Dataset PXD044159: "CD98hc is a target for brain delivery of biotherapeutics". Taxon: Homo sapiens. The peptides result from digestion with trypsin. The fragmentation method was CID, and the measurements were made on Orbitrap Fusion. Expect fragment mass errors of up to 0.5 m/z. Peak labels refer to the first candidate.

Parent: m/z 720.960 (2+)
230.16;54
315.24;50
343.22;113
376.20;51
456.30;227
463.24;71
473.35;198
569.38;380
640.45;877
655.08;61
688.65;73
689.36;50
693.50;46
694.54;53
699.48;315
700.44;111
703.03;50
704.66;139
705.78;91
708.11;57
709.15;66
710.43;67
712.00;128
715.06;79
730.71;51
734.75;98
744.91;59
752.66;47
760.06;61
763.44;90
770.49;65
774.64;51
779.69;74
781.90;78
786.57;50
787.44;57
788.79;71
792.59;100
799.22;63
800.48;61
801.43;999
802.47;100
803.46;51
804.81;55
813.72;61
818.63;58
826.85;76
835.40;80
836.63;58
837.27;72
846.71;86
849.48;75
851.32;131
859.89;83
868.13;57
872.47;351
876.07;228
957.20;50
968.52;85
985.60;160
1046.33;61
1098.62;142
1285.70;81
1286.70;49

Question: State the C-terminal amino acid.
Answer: Lysine, written K.

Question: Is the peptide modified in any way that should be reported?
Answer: Yes, the peptide is modified: a TMT 6/10/11-plex tag on the N-terminus and a TMT 6/10/11-plex tag on K10.

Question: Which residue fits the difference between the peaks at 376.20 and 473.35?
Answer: gap=97.15; residue=proline (P); residue mass=97.05

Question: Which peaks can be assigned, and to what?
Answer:
* 376.20 = y1
* 473.35 = y2
* 801.43 = y6
* 872.47 = y7
* 985.60 = y8
* 1098.62 = y9
* 343.22 = b1
* 456.30 = b2
* 569.38 = b3
* 640.45 = b4
* 968.52 = b8
* 315.24 = a1
* 712.00 = precursor-H2O²⁺
* 802.47 = y6 iso1

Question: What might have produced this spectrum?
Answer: [TMT6plex]-LLLAPGSSPK[TMT6plex]
Conf.: firm

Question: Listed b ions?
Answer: b1, b2, b3, b4 and b8.